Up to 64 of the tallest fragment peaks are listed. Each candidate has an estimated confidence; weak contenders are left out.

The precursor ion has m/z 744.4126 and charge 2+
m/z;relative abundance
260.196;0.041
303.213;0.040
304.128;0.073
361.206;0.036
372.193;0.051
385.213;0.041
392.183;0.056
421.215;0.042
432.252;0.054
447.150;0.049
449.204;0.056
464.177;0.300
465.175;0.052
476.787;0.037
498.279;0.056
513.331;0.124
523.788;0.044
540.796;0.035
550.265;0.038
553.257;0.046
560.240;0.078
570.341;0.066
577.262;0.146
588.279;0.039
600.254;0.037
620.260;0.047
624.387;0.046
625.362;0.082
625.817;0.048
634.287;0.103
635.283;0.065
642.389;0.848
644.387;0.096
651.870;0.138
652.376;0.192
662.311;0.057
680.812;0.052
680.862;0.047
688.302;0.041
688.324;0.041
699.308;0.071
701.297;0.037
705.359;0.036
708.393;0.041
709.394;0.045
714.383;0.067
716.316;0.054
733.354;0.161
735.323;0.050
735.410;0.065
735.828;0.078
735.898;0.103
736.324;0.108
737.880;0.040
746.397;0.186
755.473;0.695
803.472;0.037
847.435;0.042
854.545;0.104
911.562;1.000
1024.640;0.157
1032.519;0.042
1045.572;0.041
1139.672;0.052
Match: ANYDLGVLPIEKR
Conf.: secure
PTMs: none
Formula: C67H110N18O20
Precursor mass error: -2.5 ppm
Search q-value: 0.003
Protein: Fumarate hydratase class II (fumC, A0ABY0LU02)
Order not fixed by the main ion series: A1-N2, P9-I10, K12-R13
Fragment matches: 303.213 = y2 | 432.252 = y3 | 642.389 = y5 | 755.473 = y6 | 854.545 = y7 | 911.562 = y8 | 1024.640 = y9 | 1139.672 = y10 | 570.341 = y10 2+ | 651.870 = y11 2+ | 464.177 = b4 | 577.262 = b5 | 634.287 = b6 | 733.354 = b7 | 624.387 = y5-H2O | 625.362 = y5-NH3 | 447.150 = b4-NH3 | 560.240 = b5-NH3 | 716.316 = b7-NH3 | 735.410 = parent-H2O 2+ | 735.898 = parent-NH3 2+ | 392.183 = internal YDL | 449.204 = internal YDLG | 652.376 = y11 2+ 13C

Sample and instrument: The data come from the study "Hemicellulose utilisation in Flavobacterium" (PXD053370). This one is from Flavobacterium sp. F52. Sample conditions: strain: DSM2064 (UW101); material: whole cells; medium: minimal A medium with xyloglucan. Digested with trypsin. The data come from Orbitrap Fusion.